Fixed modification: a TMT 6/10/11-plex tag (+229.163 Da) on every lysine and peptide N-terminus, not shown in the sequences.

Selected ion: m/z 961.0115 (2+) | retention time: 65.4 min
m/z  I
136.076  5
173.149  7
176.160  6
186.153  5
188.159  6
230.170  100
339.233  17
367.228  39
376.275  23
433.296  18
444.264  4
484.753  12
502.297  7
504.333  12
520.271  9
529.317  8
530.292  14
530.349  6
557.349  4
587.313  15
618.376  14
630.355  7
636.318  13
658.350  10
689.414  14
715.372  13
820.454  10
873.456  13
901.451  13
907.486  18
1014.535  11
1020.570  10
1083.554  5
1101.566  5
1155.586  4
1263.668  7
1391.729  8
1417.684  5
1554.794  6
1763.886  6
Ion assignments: 376.275 [y_1] | 433.296 [y_2] | 504.333 [y_3] | 618.376 [y_4] | 689.414 [y_5] | 820.454 [y_6] | 907.486 [y_7] | 1020.570 [y_8] | 1263.668 [y_10] | 1391.729 [y_12] | 1554.794 [y_13] | 367.228 [b_1] | 530.292 [b_2] | 587.313 [b_3] | 658.350 [b_4] | 715.372 [b_5] | 901.451 [b_6] | 1014.535 [b_7] | 1101.566 [b_8] | 1417.684 [b_11] | 1083.554 [b_8-H2O] | 339.233 [a_1] | 502.297 [a_2] | 630.355 [a_4] | 873.456 [a_6] | 136.076 [immonium Y] | 230.170 [intact tag]
First choice: HYGAGWLSMANAGK
Chance of being right: 99%
Chemical formula: C81[13C]8H135N21[15N]2O22S; Calculated mass: 1920.0082 Da; Precursor mass error: +0.1 ppm; Matched intensity: 82%; Backbone bonds with an ion: 13 of 13; Order not fixed by the main ion series: none

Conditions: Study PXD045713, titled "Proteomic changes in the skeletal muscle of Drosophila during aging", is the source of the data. The analysed material came from Drosophila melanogaster. Proteins were proteolysed with trypsin. Fragmentation was carried out by HCD, with Orbitrap Fusion as the instrument.